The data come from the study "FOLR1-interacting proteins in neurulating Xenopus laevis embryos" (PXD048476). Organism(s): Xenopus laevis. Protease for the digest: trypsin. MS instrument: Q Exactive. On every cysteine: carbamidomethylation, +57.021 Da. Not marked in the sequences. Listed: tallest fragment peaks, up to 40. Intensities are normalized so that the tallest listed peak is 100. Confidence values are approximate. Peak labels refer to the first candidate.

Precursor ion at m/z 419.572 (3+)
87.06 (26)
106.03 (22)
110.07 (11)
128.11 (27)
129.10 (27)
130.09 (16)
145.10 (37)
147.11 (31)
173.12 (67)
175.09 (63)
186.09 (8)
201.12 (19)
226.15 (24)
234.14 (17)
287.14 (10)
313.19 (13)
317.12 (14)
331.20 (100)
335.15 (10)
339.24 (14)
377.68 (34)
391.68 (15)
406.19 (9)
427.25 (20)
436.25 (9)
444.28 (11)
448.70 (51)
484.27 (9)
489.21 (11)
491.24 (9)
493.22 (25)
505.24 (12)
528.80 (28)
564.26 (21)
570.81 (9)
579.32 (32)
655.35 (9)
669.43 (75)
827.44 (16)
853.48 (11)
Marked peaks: 147.11 (y1 +K) | 234.14 (y2 +S) | 331.20 (y3 +P) | 444.28 (y4 +I) | 669.43 (y6 +PK) | 436.25 (y7++ +W[+15.9949]) | 528.80 (y9++ +AN) | 579.32 (y10++ +T) | 201.12 (b2 +VT) | 129.10 (y1-H2O) | 130.09 (y1-NH3) | 313.19 (y3-H2O) | 427.25 (y4-NH3) | 853.48 (y7-H2O) | 484.27 (y8-H2O++) | 570.81 (y10-NH3++) | 186.09 (internal-AN) | 226.15 (internal-PK) | 287.14 (internal-TAN) | 317.12 (internal-NW[+15.9949]) | 339.24 (internal-PKI) | 489.21 (internal-TANW[+15.9949]) | 87.06 (imm. N)
Possible identities:
1) VTANW[+15.9949]PKIPSK (strong)
PTMs: oxidation on W5
Elemental formula: C58H93N15O16
Monoisotopic mass: 1255.6925 Da
Share of listed intensity explained: 55%
Backbone bonds with an ion: 8 of 10
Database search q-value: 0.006
Measured neutral mass: 1255.694 Da